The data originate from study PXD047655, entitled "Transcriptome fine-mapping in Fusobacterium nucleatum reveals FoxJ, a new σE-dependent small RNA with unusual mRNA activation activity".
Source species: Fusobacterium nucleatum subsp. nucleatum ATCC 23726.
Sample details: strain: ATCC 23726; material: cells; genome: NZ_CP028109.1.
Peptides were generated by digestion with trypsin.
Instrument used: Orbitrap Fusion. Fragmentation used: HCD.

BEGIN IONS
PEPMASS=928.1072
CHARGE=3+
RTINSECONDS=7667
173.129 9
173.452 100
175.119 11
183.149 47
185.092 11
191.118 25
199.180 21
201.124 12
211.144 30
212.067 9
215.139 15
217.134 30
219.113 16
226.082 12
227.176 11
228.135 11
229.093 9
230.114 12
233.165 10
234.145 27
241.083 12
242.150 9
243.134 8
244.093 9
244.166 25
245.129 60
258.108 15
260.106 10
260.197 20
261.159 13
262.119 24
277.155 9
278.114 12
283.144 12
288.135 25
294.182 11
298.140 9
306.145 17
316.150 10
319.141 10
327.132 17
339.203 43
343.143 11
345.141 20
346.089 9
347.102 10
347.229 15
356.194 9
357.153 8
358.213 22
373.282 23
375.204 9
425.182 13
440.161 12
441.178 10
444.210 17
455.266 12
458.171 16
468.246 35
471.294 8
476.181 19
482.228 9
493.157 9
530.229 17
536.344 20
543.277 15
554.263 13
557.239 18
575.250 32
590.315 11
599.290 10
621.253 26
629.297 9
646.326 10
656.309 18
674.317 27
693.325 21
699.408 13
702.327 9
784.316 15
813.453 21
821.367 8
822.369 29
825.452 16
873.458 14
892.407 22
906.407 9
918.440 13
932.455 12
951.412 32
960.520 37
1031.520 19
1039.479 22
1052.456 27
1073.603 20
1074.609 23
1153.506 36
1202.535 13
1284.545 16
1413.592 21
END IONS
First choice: MGATDVVPFLPIQEMTTEECNEISK
Confidence: 0.99
Precursor mass error: +3.1 ppm
Share of listed intensity explained: 35%
Bond coverage: 16 of 24
Protein: glutamate formimidoyltransferase (ftcD, D5RBK0)
Protein's organism: Fusobacterium nucleatum
Neutral mass: 2781.300 Da
Matched peaks: internal PIQ at 339.203 | y10 at 1153.506 | internal PIQE at 468.246 | b6 at 575.250 | y8 at 951.412 | y7 at 822.369 | y2 at 234.145 | b7 at 674.317 | y9 at 1052.456 | internal PFL at 358.213 | y6 at 693.325 | y12 at 1413.592 | internal GATD at 345.141 | b5 at 476.181 | b10 at 1031.520 | b7-H2O at 656.309 | b6-H2O at 557.239 | internal NEIS at 444.210 | y11 at 1284.545 | b5-H2O at 458.171 | y3 at 347.229 | b9 at 918.440 | internal PFLP at 455.266 | internal GAT at 230.114 | b4-H2O at 343.143 | y5 at 590.315 | internal TDV at 316.150 | internal PIQEM at 599.290 | internal ECN at 347.102 | b3 at 260.106 | a7 at 646.326 | internal TDV-H2O at 298.140 | internal FLPI at 471.294